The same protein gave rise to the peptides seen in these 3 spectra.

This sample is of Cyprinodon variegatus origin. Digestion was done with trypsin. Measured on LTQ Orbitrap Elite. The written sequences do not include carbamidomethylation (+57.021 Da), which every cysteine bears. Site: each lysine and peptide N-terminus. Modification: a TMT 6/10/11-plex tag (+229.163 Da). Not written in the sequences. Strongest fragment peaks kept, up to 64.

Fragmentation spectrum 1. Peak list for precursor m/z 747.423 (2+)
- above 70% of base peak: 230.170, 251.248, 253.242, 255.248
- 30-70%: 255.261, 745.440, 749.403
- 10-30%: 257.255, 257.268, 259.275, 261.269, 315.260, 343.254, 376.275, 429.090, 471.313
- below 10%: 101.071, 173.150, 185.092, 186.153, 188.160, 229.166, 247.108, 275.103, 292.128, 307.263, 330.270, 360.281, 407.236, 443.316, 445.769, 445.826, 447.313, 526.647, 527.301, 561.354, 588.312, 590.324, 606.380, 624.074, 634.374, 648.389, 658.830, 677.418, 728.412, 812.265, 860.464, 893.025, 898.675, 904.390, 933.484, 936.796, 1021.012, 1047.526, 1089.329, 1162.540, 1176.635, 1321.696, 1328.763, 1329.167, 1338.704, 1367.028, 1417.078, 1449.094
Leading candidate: LQYDPSNAK 0.99
Ion assignments:
mz,ion
376.275,y1+
447.313,y2+
561.354,y3+
648.389,y4+
745.440,y5+
860.464,y6+
343.254,b1+
471.313,b2+
634.374,b3+
749.403,b4+
933.484,b6+
1047.526,b7+
728.412,y5-NH3+
315.260,a1+
443.316,a2+
606.380,a3+
101.071,imm. Q
230.170,cleaved tag

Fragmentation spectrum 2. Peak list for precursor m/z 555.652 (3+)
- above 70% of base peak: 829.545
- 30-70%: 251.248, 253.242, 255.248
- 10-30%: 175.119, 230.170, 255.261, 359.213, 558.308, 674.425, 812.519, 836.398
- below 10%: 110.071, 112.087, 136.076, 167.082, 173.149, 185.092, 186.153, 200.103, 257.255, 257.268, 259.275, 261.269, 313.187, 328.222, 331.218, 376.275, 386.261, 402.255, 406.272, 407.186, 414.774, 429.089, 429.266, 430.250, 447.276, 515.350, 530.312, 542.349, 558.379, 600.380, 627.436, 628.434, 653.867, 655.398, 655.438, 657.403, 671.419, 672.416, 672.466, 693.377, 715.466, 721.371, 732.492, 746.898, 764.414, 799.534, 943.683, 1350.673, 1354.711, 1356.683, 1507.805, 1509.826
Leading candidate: EAQYDPSLKR 0.99
Ion assignments:
mz,ion
175.119,y1+
732.492,y4+
829.545,y5+
653.867,y9++
359.213,b1+
430.250,b2+
558.308,b3+
721.371,b4+
836.398,b5+
515.350,y2-NH3+
628.434,y3-NH3+
715.466,y4-NH3+
812.519,y5-NH3+
406.272,y5-H2O++
331.218,a1+
402.255,a2+
530.312,a3+
693.377,a4+
167.082,PS-H2O internal
185.092,PS internal
200.103,AQ internal
558.379,SLK internal
655.438,PSLK internal
112.087,imm. R-NH3
136.076,imm. Y
230.170,cleaved tag

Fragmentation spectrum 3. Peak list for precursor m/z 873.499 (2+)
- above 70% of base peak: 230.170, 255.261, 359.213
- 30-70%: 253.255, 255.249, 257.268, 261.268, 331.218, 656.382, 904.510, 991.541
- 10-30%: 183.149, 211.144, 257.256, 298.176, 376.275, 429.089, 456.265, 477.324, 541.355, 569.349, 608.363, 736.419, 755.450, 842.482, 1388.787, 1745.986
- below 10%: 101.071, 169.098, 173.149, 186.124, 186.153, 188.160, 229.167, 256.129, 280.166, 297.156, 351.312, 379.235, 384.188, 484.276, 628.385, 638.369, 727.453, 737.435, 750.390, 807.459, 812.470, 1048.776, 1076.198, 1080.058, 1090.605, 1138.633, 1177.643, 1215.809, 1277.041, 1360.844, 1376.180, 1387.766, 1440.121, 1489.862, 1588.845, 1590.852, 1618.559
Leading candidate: EPISVSPAQMTK 0.99
Ion assignments:
mz,ion
376.275,y1+
477.324,y2+
608.363,y3+
736.419,y4+
807.459,y5+
904.510,y6+
991.541,y7+
1090.605,y8+
1177.643,y9+
359.213,b1+
456.265,b2+
569.349,b3+
656.382,b4+
755.450,b5+
842.482,b6+
1138.633,b9+
638.369,b4-H2O+
737.435,b5-H2O+
331.218,a1+
541.355,a3+
628.385,a4+
727.453,a5+
1745.986,precursor+
169.098,PA internal
183.149,PI-CO internal
211.144,PI internal
256.129,SPA internal
280.166,PIS-H2O internal
297.156,PAQ internal
298.176,PIS internal
384.188,SPAQ internal
484.276,PISVS internal
101.071,imm. Q
230.170,cleaved tag

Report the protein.
Carbonic anhydrase (A0A3Q2EHU9).

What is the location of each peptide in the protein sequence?
EAQYDPSLKR (37-46), LQYDPSNAK (49-57), EPISVSPAQMTK (213-224).

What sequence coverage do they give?
The covered part amounts to 31 of 260 residues (12%).